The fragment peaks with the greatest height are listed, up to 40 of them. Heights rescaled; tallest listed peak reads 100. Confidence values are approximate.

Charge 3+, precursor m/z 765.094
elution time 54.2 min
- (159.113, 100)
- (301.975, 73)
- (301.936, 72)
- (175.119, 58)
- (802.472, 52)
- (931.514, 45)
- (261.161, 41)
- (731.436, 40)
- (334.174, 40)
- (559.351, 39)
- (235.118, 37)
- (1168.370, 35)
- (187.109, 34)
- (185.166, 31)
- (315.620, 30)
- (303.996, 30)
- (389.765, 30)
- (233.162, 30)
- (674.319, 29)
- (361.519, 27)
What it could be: {"SVFLQPHQIAQLEATASIALR": 0.90}
Elemental formula: C103H169N29O30
Calculated mass: 2292.2590 Da
Explained intensity: 51%
Precursor neutral mass: 2292.260 Da
Residues whose order the peaks leave open: S1-V2, L4-L12, T15-A16, S17-L20
Labelled peaks:
- (159.113, 100) a(2)+
- (301.975, 73) ?
- (301.936, 72) ?
- (175.119, 58) y(1)+
- (802.472, 52) y(8)+
- (931.514, 45) y(9)+
- (261.161, 41) ?
- (731.436, 40) y(7)+
- (334.174, 40) b(3)+
- (559.351, 39) y(5)+
- (235.118, 37) int. PH
- (1168.370, 35) ?
- (187.109, 34) b(2)+
- (185.166, 31) ?
- (315.620, 30) ?
- (303.996, 30) ?
- (389.765, 30) ?
- (233.162, 30) ?
- (674.319, 29) ?
- (361.519, 27) ?

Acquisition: Species listed for the study: Hordeum vulgare and Rhizopus arrhizus. Sample details: treatment: solid-state fermentation with Rhizopus oryzae. The proteins had been digested by trypsin. Tandem mass spectra were obtained on Q Exactive HF by means of HCD fragmentation.